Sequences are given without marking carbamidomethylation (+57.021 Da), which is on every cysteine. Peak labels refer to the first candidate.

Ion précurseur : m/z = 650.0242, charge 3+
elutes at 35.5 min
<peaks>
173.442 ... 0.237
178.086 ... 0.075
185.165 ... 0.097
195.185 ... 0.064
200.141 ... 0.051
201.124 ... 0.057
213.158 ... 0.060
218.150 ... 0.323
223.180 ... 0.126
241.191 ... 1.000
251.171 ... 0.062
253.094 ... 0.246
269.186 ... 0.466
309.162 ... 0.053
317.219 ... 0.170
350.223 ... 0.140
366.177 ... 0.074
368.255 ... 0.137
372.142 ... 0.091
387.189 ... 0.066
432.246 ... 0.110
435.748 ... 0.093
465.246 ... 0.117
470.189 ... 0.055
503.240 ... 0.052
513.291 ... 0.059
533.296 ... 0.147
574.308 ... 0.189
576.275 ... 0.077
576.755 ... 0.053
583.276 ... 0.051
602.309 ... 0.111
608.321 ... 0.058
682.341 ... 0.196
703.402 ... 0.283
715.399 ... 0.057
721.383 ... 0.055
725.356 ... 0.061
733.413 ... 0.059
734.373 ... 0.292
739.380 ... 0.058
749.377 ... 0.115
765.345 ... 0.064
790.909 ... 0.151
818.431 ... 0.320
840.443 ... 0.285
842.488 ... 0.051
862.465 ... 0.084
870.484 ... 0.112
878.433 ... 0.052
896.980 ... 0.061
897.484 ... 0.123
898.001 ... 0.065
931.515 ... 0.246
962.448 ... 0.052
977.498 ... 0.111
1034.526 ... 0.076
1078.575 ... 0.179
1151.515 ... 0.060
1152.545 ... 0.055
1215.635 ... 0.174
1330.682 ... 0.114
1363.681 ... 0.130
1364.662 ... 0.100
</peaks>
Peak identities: {"y2 +AK": 218.15, "y3 +V": 317.22, "y4 +D": 432.25, "y5 +T": 533.30, "y7 +GL": 703.40, "y8 +D": 818.43, "y9 +L": 931.52, "y10 +F": 1078.58, "y11 +H": 1215.64, "y11^2": 608.32, "y12 +D": 1330.68, "y13^2 +H": 734.37, "y14^2 +I": 790.91, "y15^2 +V": 840.44, "y16^2 +I": 896.98, "b2 +[Acetyl]-LI": 269.19, "b3 +V": 368.26, "b6 +IHD": 733.41, "b7 +H": 870.48, "b7^2": 435.75, "y2-H2O": 200.14, "y2-NH3": 201.12, "y13-H2O^2": 725.36, "b2-H2O": 251.17, "a2": 241.19, "a7": 842.49, "int IV-CO": 185.17, "int IV": 213.16, "int HD": 253.09, "int IHD": 366.18, "int DGLT": 387.19, "int VIHD": 465.25, "int IHDH": 503.24, "y16^2 13C": 897.48}
Candidates, best first:
- [Acetyl]-LIVIHDHFLDGLTDVAK (prob. 0.80)
Observed mass: 1947.051 Da

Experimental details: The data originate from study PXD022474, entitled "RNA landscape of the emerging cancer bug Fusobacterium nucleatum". Sample: Fusobacterium nucleatum subsp. nucleatum ATCC 23726. Recorded for this sample: strain: ATCC 23726. Cleaved with trypsin. Spectra were recorded on Orbitrap Fusion using HCD fragmentation.